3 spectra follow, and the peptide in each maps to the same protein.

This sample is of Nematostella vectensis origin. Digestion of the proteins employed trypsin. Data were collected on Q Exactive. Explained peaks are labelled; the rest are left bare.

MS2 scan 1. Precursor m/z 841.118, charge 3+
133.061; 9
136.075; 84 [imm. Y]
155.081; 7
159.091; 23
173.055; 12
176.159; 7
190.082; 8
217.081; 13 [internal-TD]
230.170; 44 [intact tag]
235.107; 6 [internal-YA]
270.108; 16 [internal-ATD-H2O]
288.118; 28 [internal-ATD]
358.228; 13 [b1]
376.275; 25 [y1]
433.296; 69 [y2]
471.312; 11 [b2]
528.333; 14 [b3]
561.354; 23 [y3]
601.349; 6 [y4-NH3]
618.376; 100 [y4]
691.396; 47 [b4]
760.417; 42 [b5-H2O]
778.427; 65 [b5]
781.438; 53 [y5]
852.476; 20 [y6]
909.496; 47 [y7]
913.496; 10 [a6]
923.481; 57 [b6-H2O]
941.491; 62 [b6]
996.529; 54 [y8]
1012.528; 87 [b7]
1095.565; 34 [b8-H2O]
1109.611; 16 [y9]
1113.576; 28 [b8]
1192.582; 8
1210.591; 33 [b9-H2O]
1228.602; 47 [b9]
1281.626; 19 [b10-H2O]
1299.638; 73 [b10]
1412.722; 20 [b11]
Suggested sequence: (tmt)-QLGYSYATDALLSGAYGQGK(tmt)
Certainty: very strong

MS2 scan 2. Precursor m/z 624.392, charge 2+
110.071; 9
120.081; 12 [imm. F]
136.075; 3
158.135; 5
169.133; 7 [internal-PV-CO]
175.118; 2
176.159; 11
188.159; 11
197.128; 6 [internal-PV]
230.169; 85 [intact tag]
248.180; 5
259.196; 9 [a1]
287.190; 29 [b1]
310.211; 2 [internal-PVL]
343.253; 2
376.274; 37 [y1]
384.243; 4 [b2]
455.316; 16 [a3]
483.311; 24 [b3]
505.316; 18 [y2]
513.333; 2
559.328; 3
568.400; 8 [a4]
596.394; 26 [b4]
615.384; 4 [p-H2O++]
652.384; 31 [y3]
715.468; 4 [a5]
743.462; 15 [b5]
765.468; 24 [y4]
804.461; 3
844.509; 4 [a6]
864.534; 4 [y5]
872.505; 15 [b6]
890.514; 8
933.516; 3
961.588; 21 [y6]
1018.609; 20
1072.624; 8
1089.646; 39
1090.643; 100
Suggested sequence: (tmt)-GPVLFEK(tmt)
Certainty: very strong

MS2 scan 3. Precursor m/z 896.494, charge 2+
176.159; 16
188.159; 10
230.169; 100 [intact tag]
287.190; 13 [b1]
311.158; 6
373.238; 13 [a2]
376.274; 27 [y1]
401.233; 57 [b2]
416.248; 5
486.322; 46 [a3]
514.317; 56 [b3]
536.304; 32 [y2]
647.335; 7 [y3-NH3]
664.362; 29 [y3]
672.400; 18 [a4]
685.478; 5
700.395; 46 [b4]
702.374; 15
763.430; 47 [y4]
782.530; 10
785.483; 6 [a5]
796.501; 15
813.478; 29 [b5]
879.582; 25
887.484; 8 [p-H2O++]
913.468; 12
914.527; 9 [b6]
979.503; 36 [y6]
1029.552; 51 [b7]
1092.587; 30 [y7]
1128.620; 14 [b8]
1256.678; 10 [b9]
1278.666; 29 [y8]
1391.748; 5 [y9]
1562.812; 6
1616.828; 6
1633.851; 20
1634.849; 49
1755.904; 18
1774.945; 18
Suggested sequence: (tmt)-GNIWLTDVQC(cam)K(tmt)
Certainty: very strong

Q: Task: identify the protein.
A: SRCR domain-containing protein (NEMVEDRAFT_v1g124706, A7SND8).

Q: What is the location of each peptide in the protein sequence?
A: QLGYSYATDALLSGAYGQGK (38-57), GPVLFEK (58-64), GNIWLTDVQCK (167-177).

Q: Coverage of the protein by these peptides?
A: 38 of 207 residues covered (18%).